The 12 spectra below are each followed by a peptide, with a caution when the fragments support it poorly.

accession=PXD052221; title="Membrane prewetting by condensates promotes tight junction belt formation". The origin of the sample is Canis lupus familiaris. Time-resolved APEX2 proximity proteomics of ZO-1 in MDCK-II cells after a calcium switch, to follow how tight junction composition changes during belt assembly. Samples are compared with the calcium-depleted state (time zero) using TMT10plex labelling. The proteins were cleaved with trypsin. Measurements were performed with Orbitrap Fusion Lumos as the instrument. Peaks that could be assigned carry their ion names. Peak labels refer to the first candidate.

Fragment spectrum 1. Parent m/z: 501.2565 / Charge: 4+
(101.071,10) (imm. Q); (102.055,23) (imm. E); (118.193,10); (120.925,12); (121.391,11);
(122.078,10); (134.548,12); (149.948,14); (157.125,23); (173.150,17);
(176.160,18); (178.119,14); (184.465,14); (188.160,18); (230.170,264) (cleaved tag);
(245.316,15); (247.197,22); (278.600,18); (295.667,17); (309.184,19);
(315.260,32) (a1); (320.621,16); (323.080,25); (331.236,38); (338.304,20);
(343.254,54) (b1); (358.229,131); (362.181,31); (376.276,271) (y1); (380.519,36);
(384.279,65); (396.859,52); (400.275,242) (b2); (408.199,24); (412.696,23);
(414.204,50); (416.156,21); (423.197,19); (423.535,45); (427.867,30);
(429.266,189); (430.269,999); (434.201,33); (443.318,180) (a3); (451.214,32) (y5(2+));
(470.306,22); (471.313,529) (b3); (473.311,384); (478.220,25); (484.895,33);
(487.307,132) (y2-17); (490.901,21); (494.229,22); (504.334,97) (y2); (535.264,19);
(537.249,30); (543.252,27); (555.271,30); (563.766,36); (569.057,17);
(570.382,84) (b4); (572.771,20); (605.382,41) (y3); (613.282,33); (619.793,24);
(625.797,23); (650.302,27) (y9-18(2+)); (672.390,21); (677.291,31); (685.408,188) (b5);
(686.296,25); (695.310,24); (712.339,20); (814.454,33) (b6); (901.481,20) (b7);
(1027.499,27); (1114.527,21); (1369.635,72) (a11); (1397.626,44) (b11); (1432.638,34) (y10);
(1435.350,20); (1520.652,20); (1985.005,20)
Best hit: [TMT6plex]-LGAVDESLSEETQK[TMT6plex] plus a calcium ion in place of two protons (+37.947 Da), site not determined
Estimated confidence: 90%

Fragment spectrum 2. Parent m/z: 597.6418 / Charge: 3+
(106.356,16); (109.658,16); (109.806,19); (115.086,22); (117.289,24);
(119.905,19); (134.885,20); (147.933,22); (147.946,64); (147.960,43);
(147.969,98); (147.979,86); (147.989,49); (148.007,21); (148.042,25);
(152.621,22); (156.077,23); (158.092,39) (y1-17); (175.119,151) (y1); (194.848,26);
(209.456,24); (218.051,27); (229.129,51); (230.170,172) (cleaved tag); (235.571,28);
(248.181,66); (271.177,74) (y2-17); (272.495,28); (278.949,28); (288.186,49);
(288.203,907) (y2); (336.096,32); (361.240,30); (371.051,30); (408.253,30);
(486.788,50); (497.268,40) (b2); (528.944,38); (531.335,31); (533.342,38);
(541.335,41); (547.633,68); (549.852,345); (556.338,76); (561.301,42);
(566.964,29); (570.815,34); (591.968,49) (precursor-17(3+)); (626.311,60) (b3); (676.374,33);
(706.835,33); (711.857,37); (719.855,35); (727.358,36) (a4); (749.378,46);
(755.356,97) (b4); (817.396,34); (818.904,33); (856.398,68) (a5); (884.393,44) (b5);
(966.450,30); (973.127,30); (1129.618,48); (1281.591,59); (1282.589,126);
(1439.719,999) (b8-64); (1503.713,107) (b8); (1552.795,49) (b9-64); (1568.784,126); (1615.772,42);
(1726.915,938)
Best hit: [TMT6plex]-NH[Oxidation]EEEM[Oxidation]K[TMT6plex]DLR
Estimated confidence: 70%

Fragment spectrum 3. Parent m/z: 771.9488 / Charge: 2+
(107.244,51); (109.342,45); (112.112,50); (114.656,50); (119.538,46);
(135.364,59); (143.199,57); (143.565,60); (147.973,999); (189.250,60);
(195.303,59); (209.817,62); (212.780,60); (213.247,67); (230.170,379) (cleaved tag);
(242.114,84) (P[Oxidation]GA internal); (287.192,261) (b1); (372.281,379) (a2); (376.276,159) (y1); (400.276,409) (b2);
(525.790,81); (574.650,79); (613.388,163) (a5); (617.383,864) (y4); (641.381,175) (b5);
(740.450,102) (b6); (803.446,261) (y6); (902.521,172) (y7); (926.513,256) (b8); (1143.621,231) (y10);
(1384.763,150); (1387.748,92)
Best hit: [TMT6plex]-GLP[Oxidation]GAVGEP[Oxidation]GAK[TMT6plex]
Estimated confidence: 70%

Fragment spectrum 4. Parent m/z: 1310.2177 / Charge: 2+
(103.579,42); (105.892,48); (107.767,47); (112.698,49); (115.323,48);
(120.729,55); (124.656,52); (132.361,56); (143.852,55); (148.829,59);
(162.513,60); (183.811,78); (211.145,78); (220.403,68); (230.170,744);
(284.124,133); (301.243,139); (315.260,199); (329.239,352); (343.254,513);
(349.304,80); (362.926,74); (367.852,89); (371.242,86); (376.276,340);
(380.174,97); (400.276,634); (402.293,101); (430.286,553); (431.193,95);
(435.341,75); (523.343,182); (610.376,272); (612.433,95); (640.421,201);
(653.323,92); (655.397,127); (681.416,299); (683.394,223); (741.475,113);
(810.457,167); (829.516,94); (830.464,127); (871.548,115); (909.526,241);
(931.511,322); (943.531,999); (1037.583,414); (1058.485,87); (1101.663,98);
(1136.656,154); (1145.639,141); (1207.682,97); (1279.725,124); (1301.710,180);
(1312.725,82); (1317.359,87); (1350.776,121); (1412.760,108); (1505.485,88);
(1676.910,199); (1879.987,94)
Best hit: not identified

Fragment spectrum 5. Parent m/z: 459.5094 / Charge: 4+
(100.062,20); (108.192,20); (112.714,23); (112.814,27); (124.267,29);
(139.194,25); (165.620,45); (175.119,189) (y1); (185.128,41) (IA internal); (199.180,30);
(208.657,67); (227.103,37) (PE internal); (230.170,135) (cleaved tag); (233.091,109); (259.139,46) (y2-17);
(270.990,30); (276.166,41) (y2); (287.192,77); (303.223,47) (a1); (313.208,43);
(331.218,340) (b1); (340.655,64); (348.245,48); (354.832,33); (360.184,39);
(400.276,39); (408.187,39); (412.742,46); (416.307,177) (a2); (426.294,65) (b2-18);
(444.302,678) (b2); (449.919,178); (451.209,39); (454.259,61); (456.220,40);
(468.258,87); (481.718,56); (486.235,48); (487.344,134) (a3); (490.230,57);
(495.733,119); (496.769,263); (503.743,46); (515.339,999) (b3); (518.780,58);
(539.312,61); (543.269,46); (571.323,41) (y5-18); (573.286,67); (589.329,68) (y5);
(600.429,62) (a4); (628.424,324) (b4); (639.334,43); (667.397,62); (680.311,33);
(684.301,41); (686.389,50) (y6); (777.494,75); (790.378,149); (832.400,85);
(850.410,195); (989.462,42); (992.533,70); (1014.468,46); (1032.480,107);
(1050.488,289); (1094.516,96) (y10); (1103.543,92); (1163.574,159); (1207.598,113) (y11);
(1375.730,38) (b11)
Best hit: [TMT6plex]-TIAIIAEGIPEALTR + a calcium ion in place of two protons (+37.947 Da) (site open)
Estimated confidence: 90%

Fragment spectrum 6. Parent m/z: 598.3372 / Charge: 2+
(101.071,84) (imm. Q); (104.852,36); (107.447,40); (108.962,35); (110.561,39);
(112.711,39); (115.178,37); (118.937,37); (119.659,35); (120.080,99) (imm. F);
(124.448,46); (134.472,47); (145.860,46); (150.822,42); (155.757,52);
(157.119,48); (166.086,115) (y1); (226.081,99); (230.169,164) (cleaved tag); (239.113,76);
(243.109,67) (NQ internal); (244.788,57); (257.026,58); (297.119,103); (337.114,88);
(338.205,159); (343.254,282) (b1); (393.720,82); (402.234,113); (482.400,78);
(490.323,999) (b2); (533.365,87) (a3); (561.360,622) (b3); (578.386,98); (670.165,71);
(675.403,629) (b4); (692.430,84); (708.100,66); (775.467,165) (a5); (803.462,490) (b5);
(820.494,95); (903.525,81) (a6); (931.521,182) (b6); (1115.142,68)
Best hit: [TMT6plex]-LFANQQVF
Estimated confidence: 99%

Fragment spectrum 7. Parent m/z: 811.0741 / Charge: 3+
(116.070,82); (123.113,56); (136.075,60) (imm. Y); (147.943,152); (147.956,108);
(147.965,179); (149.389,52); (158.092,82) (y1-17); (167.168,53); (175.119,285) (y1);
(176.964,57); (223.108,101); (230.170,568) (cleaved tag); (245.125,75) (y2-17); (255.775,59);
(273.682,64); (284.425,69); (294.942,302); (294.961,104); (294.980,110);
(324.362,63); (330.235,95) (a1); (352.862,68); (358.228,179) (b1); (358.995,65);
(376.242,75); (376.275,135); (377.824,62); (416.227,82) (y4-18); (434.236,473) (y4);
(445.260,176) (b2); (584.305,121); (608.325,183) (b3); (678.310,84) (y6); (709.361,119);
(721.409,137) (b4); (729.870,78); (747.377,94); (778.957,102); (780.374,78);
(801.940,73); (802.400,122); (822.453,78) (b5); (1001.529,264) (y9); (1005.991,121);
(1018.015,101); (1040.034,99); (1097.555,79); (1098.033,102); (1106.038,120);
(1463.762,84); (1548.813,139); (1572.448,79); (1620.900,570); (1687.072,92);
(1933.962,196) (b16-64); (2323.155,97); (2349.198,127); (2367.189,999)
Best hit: [TMT6plex]-QSYLTSESGTM[Oxidation]PLLEDTASR
Estimated confidence: 85%

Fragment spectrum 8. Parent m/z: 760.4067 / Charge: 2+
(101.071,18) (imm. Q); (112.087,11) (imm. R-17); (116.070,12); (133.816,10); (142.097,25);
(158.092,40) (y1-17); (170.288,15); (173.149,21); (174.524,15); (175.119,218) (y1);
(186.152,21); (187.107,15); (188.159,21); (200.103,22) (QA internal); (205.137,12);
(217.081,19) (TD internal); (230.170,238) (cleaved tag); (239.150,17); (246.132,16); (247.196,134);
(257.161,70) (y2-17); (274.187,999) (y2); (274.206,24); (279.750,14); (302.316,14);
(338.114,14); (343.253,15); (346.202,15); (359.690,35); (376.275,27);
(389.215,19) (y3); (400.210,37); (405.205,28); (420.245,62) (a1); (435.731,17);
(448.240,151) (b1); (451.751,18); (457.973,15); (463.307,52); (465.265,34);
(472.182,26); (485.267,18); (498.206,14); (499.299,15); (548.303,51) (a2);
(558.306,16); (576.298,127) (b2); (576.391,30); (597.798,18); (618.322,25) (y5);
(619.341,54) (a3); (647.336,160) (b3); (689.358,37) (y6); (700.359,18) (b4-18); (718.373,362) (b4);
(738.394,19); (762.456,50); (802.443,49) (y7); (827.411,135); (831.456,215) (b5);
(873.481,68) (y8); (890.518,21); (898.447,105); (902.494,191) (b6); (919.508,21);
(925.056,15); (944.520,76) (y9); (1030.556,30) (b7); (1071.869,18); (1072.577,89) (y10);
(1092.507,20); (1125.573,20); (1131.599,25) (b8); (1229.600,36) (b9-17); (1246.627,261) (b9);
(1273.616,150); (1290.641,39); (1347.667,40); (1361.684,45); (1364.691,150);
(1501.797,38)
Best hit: [TMT6plex]-W[Dioxidation]QAALAQTDVR
Estimated confidence: 90%

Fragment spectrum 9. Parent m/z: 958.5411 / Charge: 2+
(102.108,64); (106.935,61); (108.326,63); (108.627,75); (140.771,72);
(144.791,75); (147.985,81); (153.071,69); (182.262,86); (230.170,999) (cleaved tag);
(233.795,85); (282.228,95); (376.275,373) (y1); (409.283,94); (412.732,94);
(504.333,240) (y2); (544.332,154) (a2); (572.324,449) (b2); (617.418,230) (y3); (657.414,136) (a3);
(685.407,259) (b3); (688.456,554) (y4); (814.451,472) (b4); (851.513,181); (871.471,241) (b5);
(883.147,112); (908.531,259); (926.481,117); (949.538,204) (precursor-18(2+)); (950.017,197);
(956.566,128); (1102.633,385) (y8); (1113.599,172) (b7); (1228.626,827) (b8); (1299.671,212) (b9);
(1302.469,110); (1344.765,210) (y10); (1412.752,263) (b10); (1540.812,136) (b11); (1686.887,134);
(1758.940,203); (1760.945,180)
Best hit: [TMT6plex]-NK[Succinyl]LEGLEDALQK[TMT6plex]
Estimated confidence: 90%

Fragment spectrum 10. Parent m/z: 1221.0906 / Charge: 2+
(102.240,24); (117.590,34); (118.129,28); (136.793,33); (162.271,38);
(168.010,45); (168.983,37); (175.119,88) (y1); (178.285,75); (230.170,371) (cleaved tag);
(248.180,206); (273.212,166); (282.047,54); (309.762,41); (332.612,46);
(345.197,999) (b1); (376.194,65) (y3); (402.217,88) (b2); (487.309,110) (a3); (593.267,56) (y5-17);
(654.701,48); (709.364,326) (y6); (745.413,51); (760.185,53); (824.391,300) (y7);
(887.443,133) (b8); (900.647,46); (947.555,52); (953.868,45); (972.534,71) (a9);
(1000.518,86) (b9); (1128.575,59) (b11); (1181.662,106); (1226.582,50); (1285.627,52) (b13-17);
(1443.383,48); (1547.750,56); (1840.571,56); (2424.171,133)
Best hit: [TMT6plex]-N[Deamidated]GIGNSGGIGASSISDDVFSNSR
Estimated confidence: 90%

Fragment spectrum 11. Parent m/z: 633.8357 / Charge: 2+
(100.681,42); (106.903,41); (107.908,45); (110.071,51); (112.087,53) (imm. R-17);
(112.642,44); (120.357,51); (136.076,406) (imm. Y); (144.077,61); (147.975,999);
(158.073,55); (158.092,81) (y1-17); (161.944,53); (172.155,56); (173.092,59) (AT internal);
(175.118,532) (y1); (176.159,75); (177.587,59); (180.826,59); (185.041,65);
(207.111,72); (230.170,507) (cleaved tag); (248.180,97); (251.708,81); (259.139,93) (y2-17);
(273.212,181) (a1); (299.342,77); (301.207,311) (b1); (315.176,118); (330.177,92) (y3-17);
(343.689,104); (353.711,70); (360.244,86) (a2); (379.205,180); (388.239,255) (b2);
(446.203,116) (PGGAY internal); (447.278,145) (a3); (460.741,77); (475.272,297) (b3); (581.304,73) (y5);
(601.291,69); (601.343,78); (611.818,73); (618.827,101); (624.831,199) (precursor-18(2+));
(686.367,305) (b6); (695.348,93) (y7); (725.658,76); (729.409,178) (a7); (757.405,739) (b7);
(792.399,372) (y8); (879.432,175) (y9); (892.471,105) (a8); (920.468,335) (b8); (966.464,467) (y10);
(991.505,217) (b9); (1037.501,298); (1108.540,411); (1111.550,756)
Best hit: [TMT6plex]-ASSPGGAYATR
Estimated confidence: 99%

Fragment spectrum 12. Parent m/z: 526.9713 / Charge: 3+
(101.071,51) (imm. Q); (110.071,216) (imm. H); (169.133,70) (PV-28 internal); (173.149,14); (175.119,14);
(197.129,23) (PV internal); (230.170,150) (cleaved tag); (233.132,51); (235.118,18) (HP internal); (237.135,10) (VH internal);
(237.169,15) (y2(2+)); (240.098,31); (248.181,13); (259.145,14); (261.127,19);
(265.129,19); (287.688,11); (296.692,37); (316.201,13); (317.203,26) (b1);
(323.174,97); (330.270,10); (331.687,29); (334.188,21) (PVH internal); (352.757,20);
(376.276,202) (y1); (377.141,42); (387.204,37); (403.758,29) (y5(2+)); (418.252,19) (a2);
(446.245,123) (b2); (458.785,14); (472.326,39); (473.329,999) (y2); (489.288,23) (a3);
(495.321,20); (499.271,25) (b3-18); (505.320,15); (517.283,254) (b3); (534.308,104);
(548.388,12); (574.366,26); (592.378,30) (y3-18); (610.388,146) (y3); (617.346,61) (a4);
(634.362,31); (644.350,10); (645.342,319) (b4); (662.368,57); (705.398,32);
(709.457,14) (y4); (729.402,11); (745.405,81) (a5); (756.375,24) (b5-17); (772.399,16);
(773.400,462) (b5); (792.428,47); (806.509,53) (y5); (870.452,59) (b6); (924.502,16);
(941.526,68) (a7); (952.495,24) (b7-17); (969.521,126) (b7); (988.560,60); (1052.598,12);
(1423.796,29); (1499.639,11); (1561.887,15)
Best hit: [TMT6plex]-SEAQQPVHPK[TMT6plex]
Estimated confidence: 99%